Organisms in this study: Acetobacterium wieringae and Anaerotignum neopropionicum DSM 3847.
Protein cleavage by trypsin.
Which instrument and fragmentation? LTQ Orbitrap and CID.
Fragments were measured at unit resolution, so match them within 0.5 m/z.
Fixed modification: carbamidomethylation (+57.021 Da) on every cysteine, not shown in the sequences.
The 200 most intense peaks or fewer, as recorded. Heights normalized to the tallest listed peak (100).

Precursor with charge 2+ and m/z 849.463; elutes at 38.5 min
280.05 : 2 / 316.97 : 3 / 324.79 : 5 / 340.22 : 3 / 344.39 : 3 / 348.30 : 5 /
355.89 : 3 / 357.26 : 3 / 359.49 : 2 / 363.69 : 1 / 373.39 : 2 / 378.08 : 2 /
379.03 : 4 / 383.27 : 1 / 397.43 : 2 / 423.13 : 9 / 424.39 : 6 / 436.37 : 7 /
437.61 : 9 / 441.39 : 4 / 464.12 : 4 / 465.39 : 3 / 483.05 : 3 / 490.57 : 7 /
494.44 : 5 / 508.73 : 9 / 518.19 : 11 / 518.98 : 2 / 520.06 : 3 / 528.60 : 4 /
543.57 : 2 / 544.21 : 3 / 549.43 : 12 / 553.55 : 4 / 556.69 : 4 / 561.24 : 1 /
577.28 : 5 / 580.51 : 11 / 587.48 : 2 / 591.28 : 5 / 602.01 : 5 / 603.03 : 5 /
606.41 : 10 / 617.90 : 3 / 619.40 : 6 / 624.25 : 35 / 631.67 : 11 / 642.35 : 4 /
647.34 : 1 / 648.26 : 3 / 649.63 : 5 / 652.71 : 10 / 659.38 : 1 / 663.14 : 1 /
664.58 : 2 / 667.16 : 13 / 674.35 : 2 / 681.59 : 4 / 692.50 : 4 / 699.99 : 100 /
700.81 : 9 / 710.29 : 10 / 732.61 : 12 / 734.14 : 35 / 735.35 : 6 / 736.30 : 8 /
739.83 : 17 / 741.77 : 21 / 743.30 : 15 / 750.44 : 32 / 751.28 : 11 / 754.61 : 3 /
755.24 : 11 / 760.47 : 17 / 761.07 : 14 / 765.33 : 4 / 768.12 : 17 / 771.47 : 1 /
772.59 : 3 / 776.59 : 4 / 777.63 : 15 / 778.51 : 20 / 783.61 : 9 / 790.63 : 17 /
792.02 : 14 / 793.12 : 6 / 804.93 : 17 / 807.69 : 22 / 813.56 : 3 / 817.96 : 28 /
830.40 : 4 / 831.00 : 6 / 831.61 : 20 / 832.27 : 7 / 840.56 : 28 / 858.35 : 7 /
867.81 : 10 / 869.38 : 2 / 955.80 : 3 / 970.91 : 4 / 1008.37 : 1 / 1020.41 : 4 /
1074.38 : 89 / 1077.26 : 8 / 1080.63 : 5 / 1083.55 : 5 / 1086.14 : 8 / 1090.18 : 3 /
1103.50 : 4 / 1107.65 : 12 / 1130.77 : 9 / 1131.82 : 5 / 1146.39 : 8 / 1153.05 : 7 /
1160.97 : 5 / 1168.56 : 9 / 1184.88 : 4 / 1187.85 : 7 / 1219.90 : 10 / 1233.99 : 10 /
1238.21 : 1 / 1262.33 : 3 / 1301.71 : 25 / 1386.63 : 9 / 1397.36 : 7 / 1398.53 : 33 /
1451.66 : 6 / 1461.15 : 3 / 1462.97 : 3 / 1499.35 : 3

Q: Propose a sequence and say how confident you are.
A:
  VVTPNLPEAEVITGMK (confident)

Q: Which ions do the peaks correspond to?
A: y4 436.37, y5 549.43, b6-H2O 606.41, b6 624.25, y6 648.26, y13++ 699.99, y14++ 750.44, y7 777.63, y8-H2O 830.40, precursor-H2O++ 840.56, y10 1074.38, y12 1301.71, y13 1398.53

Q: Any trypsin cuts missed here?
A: None were missed.

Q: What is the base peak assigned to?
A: Identity of m/z 699.99: y13++ - the last 13 residues (PNLPEAEVITGMK), charge 2+.

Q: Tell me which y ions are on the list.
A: y4, y5, y6, y7, y10, y12, y13 and y14.